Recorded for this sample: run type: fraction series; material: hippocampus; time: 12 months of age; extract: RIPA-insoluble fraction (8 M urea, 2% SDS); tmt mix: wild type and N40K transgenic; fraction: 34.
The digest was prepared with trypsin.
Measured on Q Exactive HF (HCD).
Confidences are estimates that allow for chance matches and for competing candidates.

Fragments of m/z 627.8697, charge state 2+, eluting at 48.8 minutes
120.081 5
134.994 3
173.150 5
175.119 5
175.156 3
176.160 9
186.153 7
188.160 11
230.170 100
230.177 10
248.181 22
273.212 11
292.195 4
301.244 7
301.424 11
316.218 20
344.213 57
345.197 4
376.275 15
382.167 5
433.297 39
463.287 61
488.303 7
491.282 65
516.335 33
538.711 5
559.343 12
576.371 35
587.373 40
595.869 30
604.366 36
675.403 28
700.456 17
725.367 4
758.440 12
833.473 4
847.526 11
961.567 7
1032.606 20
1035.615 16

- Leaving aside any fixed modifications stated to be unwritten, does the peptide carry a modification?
  Reportable modification: yes; a TMT 6/10/11-plex tag on the N-terminus, oxidation on M5 and a TMT 6/10/11-plex tag on K7.

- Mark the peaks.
  y1 +K(tmt) at 376.275 | y2 +G at 433.297 | b1 +(tmt)-N at 344.213 | b2 +F at 491.282 | b3 +I at 604.366 | b4 +A at 675.403 | y3-CH4SO at 516.335 | y4-CH4SO at 587.373 | y5-CH4SO at 700.456 | y6-CH4SO at 847.526 | b5-CH4SO at 758.440 | a1 at 316.218 | a2 at 463.287 | a3 at 576.371 | precursor-CH4SO++ at 595.869 | immonium F at 120.081 | cleaved tag at 230.170

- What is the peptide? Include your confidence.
  - (tmt)-NFIAM(ox)GK(tmt) [0.99]

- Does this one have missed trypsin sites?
  None were missed.

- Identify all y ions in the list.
  y1 and y2.

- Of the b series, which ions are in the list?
  b1, b2, b3 and b4.

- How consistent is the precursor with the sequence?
  Since the calculated m/z is 627.8677, the error works out to +3.2 ppm.